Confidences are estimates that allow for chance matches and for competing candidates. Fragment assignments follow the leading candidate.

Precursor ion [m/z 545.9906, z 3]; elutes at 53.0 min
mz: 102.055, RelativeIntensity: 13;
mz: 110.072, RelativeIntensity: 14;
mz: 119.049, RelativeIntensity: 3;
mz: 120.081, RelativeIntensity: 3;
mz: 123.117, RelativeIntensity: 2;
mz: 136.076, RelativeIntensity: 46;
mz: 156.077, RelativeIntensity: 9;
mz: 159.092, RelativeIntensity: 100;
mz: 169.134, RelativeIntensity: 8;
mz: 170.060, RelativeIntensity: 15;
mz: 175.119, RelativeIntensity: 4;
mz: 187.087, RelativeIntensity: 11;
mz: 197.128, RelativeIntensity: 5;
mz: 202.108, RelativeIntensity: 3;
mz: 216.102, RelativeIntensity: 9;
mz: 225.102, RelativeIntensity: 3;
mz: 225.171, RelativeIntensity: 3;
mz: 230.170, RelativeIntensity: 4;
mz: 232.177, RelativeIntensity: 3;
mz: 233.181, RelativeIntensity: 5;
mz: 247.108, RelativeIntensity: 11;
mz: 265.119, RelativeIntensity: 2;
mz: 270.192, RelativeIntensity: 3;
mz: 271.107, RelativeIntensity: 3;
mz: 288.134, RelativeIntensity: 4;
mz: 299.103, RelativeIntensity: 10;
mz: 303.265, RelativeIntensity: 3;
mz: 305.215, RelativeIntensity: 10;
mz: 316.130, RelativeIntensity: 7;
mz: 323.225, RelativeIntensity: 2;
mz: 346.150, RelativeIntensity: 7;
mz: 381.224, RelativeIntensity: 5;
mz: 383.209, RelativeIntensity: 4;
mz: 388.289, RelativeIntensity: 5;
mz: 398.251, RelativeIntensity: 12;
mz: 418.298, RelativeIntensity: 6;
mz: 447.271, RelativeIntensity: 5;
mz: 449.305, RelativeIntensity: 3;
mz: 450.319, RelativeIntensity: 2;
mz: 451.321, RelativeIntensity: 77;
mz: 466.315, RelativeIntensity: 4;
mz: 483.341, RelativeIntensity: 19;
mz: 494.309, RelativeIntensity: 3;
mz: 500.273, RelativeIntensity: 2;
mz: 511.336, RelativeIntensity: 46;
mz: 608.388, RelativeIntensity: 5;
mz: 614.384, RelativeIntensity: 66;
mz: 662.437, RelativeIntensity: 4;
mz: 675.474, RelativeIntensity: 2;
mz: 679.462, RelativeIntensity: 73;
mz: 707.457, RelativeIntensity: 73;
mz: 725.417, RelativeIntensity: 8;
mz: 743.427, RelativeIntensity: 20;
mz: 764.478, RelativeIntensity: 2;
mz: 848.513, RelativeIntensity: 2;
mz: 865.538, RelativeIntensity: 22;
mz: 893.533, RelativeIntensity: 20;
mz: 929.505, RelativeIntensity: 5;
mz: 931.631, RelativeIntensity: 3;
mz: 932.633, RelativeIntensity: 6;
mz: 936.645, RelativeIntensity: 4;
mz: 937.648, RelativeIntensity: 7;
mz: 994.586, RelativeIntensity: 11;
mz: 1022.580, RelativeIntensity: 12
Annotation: 451.321: y(1) +K[TMTpro]; 614.384: y(2) +Y; 743.427: y(3) +E; 929.505: y(4) +W; 270.192: b(2) +RL; 398.251: b(3) +Q; 511.336: b(4) +L; 608.388: b(5) +P; 707.457: b(6) +V; 893.533: b(7) +W; 447.271: b(7)^2+; 1022.580: b(8) +E; 725.417: y(3)-H2O; 381.224: b(3)-NH3; 494.309: b(4)-NH3; 483.341: a(4); 679.462: a(6); 865.538: a(7); 994.586: a(8); 169.134: internal-PV-CO; 197.128: internal-PV; 288.134: internal-WE-CO; 316.130: internal-WE; 383.209: internal-PVW; 102.055: Imm-E; 136.076: Imm-Y; 159.092: Imm-W; 305.215: tag ion
Interpretation: RLQLPVWEYK[TMTpro] [99%]
Elemental formula: C72[13C]7H123N17[15N]2O18 | Monoisotopic mass: 1634.9469 Da | Precursor error: +1.9 ppm | Intensity explained: 79% | Backbone bonds with an ion: 8 of 9 | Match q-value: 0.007 | Neutral mass: 1634.950 Da | Residues whose order the peaks leave open: R1-L2

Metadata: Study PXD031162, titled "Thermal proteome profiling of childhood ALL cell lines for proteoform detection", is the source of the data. The sample comes from Homo sapiens. Sample details: material: cells; health: childhood B cell precursor acute lymphoblastic leukemia; extract: soluble protein after heat treatment; fraction: 55. Digestion was done with trypsin. Fragmentation was carried out by HCD, with Q Exactive HF as the instrument.